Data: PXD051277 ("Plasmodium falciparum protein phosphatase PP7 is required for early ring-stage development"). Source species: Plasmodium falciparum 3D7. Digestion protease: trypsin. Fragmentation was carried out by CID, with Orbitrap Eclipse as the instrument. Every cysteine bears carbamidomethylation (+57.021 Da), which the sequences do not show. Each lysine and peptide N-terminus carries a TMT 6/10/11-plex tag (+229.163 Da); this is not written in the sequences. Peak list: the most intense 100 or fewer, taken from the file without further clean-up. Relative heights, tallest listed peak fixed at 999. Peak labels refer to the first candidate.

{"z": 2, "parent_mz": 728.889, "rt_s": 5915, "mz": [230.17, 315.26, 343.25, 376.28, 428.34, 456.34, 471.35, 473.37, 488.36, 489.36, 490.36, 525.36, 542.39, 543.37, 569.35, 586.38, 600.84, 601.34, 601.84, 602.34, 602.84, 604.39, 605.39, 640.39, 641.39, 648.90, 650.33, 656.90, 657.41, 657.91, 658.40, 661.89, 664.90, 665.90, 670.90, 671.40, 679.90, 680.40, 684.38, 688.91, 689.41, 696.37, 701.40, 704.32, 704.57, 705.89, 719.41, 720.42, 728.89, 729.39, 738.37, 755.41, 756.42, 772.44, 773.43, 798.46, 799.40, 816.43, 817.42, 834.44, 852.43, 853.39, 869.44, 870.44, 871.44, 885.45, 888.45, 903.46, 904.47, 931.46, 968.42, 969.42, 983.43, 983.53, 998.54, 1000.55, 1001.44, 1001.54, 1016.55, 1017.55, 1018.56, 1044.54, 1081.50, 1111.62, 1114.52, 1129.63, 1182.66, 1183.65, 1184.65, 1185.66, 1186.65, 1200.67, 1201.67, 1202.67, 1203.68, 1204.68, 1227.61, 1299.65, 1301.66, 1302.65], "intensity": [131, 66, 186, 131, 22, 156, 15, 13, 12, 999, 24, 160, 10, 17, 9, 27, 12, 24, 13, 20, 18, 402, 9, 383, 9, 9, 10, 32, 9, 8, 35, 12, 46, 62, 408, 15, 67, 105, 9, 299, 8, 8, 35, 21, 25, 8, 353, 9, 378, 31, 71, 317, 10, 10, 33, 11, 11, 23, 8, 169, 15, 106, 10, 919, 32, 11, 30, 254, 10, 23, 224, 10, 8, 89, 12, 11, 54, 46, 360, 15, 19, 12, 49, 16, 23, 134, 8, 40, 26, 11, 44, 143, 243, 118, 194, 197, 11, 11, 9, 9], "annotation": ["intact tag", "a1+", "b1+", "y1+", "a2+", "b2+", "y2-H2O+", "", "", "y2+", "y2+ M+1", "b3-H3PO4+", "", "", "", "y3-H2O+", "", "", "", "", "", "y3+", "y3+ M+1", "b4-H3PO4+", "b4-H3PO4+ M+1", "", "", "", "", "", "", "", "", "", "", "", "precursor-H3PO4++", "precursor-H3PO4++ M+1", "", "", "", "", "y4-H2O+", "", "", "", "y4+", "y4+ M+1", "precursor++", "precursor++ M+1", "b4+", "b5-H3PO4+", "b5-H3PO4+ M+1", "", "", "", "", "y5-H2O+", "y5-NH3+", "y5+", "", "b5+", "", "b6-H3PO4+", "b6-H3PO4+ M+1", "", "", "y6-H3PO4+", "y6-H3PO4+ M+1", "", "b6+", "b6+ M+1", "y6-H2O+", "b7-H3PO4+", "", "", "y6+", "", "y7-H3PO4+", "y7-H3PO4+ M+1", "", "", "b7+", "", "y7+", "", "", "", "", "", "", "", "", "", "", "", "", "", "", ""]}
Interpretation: LLS[Phospho]DDDLK (0.99)
Monoisotopic mass: 1455.7628 Da
Intensity explained: 71%
From protein: Cation transporting P-ATPase (PF3D7_0504000, Q8I461)